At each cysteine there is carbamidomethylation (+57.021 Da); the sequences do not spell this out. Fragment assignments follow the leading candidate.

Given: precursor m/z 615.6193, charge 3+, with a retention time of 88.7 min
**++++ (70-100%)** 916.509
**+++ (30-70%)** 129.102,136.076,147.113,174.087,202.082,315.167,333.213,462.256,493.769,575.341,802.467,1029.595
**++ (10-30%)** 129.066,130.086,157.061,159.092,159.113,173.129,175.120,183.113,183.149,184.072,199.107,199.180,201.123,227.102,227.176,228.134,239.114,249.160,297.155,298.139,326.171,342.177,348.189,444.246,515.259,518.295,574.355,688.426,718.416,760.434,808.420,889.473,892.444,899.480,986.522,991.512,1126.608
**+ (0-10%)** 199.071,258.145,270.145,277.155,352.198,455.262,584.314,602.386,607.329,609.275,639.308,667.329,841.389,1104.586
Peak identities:
| m/z | ion |
|---|---|
| 147.11 | y1 +K |
| 667.33 | y5 |
| 841.39 | y7 +SS |
| 277.16 | b2 +YL |
| 129.10 | y1-H2O |
| 130.09 | y1-NH3 |
| 258.15 | y2-H2O |
| 584.31 | b5-H2O |
| 249.16 | a2 |
| 136.08 | imm. Y |
Assignment: YLPIDASEDSSDLYEK, fairly confident, 90%
Mods: none
Matched intensity: 18%
Protein match: Uncharacterized protein (NEMVEDRAFT_v1g167354, A7S7E1)
Taxon: Nematostella vectensis
Neutral mass: 1843.836 Da
Residues the ladder does not order: Y1-L2, P3-D9, D12-E15

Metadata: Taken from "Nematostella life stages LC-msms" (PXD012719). The sample was obtained from Nematostella vectensis. Proteolysis was carried out with trypsin. The measurements used Q Exactive as the mass spectrometer and HCD for fragmentation.